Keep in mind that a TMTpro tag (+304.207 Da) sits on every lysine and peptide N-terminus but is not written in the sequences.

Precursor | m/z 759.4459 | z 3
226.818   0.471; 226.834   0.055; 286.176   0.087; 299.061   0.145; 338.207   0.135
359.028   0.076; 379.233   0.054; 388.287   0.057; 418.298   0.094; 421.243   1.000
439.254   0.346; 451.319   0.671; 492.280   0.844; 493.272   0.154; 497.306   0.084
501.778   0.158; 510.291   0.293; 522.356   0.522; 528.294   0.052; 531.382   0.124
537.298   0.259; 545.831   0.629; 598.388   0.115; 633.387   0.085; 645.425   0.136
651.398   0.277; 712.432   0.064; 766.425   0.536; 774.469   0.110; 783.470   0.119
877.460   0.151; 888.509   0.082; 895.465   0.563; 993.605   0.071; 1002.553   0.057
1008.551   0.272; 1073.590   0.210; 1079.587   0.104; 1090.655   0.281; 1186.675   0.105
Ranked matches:
1. LLNENNALPPLANFK | almost certain
Calculated mass: 2275.3185 Da | Error: -1.2 ppm | Matched intensity: 31% | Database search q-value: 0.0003 | Stretches of unproven order: P10-L11
Assignments:
379.233  internal ALPP
418.298  b1+
451.319  y1+
497.306  y6++
531.382  b2+
545.831  y7++
598.388  y2+
645.425  b3+
712.432  y3+
774.469  b4+
783.470  y4+
888.509  b5+
993.605  y6+
1002.553  b6+
1073.590  b7+
1090.655  y7+
1186.675  b8+

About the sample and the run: The proteins were cleaved with trypsin. The experiment used Orbitrap Fusion Lumos as its mass spectrometer.